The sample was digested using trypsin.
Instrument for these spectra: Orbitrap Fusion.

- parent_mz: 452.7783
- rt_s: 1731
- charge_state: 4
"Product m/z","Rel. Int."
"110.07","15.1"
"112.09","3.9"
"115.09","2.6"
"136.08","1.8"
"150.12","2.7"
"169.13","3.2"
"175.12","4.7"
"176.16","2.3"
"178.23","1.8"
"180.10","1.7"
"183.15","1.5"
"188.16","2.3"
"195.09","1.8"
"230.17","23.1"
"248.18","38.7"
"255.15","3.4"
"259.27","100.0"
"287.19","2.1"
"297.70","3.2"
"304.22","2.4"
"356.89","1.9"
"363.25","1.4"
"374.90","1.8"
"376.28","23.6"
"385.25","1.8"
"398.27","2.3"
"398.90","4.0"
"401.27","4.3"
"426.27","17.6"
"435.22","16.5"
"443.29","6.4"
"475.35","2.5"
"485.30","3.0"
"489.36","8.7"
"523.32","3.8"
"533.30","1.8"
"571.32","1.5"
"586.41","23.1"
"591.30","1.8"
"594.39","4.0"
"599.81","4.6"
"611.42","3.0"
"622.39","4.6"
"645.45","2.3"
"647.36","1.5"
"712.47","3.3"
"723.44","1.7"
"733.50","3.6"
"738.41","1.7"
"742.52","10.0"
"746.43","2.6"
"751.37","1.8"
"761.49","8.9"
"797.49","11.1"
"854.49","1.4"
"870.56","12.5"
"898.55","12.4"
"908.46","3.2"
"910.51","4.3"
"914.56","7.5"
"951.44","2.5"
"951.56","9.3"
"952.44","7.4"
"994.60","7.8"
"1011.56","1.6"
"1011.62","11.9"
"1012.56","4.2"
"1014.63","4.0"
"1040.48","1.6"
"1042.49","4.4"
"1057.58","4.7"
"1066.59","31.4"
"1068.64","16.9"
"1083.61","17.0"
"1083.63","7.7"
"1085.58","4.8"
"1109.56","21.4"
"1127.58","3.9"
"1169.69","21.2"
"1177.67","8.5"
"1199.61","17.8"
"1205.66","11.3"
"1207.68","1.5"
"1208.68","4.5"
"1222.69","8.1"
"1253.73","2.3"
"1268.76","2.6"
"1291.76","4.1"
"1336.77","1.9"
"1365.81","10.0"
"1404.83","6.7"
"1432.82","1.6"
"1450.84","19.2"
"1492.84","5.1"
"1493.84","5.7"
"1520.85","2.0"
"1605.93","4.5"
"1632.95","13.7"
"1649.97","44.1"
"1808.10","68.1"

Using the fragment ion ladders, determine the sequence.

Given a precursor m/z of 452.7783 and a charge of 4+, the neutral mass equals 1807.084 Da.

From the C-terminus, the y series, with water plus one proton (19.018) as its origin:
y1 376.28: +357.26 = K(+229.16)
y2 489.36: +113.08 = L/I
y3 586.41: +97.05 = P
y4 742.52: +156.11 = R
y6 914.56: +172.04 = a gap that may be D + G (this step gives no order)
y7 1011.62: +97.06 = P
y8 1068.64: +57.02 = G
y9 1169.69: +101.05 = T
y10 1268.76: +99.07 = V
y11 1365.81: +97.05 = P
From the last y ion to the whole peptide (MH+): 442.28 = a gap that may be G + R, or N + V, after taking off the terminal +229.16 (this step gives no order)

Stepping through the b ions from the N-terminus, beginning from a proton (1.007):
b1 287.19: +286.18 = G with the terminal +229.16
b2 443.29: +156.10 = R
b ion 797.49: +354.20 = unidentified residues
b ion 951.56: +154.07 = a gap that may be G + P (this step gives no order)
b ion 1066.59: +115.03 = perhaps D
b ion 1222.69: +156.10 = R
b ion 1432.82: +210.13 = a gap that may be L/I + P (this step gives no order)
Spacing between the final b ion and MH+ minus water: 357.26 = K(+229.16)

Given the precursor mass, the b ion at 951.56 and the y ion at 914.56 break bonds that are 57.02 apart: G

Sequence with mass gaps: (+229.16)-GRPVTGPG{115.03}RPLK(+229.16). L is written for L/I.

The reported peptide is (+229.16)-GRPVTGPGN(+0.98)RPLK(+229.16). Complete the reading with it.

Gap 115.03 -> N(+0.98) (115.027)
Calculated mass 1807.083 Da; observed 1807.084 Da.

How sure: 99%
Assigned peaks:
1808.10  precursor
1066.59  b9
376.28  y1
230.17  tag ion
586.41  y3
1169.69  y9
426.27  b2-NH3
1068.64  y8
1011.62  y7
1205.66  b10-NH3
797.49  b6
1365.81  y11
742.52  y4
951.56  b8
489.36  y2
1222.69  b10
994.60  y7-NH3
914.56  y6
1404.83  a12
443.29  b2
622.39  b4-NH3
112.09  immonium R-NH3
523.32  b3-NH3
1268.76  y10
287.19  b1
723.44  b5-NH3
1432.82  b12
363.25  y4-NH3^2